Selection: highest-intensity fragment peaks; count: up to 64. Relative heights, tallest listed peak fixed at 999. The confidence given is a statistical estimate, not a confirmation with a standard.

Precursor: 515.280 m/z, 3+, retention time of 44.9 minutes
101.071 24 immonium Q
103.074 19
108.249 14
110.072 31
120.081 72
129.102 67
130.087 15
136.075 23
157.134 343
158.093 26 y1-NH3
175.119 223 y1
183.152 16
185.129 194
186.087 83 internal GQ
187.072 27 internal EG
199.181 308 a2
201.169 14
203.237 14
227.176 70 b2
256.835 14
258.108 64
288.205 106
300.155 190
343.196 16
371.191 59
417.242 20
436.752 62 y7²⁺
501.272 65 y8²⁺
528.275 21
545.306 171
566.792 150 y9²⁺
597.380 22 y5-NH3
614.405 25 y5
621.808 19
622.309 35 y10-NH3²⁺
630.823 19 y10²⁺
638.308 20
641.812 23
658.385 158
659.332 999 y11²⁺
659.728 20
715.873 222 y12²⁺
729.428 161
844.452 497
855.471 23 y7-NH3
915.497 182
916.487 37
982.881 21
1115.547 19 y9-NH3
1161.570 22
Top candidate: LLGQMEEEGILRR, 99%
Modified residues: none; Theoretical neutral mass: 1542.8188 Da; Matched intensity: 48%; Bonds covered: 8 of 12; Protein's organism: Homo sapiens; Observed mass: 1542.818 Da; Order taken from the database: G9-R12
Probably co-isolated: LADALQELR [z=2] - 185.129 = b2 | 288.205 = y2 | 300.155 = b3 | 371.191 = b4 | 417.242 = y3 | 545.306 = y4 | 658.385 = y5 | 729.428 = y6 | 844.452 = y7

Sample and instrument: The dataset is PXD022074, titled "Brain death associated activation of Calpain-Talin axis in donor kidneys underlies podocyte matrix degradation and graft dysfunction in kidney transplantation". Sample origin: Homo sapiens. Experimental condition: run type: fraction series; material: kidney cortex biopsy, pooled; fraction: gel slice 12. Enzymatic digestion was performed using trypsin. Tandem mass spectra were obtained on Q Exactive HF.